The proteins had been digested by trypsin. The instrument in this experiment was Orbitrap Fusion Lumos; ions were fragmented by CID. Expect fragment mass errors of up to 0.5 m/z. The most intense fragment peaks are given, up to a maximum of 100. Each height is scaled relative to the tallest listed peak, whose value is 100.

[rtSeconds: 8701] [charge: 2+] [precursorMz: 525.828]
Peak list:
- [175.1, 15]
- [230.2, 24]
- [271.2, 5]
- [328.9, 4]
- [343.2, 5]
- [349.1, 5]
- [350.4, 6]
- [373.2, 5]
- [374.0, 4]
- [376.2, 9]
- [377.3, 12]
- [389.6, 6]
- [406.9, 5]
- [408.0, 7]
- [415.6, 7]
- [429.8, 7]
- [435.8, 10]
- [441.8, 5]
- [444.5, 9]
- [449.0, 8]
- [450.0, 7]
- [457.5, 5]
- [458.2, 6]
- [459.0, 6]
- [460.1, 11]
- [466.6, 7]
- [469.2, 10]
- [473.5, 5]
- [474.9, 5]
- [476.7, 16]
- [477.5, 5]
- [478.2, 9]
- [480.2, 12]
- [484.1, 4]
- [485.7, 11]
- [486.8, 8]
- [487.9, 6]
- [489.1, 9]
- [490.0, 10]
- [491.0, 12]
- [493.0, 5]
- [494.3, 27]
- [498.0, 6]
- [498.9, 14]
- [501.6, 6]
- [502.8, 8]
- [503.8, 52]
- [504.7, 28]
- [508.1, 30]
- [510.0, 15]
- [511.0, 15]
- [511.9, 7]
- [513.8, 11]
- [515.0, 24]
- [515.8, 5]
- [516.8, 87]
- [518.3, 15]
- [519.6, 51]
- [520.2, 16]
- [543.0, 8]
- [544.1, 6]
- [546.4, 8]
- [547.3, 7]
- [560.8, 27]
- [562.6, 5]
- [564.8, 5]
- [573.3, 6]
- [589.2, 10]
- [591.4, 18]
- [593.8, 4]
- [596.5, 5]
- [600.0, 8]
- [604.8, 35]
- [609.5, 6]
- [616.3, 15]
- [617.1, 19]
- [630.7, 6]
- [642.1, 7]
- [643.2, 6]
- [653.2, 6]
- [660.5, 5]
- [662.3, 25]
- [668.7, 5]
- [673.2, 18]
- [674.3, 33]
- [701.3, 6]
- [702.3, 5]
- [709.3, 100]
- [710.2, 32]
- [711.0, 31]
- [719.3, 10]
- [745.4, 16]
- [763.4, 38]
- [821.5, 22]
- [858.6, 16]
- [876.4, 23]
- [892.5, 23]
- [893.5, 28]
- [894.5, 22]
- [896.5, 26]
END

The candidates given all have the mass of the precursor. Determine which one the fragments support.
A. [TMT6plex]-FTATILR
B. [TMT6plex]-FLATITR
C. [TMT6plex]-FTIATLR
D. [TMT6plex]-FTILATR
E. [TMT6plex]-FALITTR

Selected: C, [TMT6plex]-FTIATLR. Matched fragment ions of the b and y series: 8 for A, 7 for B, 12 for C, 9 for D and 5 for E.

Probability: 95%
Peak labels: 175.1 is y1+, 271.2 is y2-NH3+, 349.1 is a1+, 377.3 is b1+, 460.1 is y4+ or b2-H2O+, 478.2 is b2+, 516.8 is parent-H2O++, 591.4 is b3+, 662.3 is b4+, 674.3 is y6+, 745.4 is b5-H2O+, 763.4 is b5+, 876.4 is b6+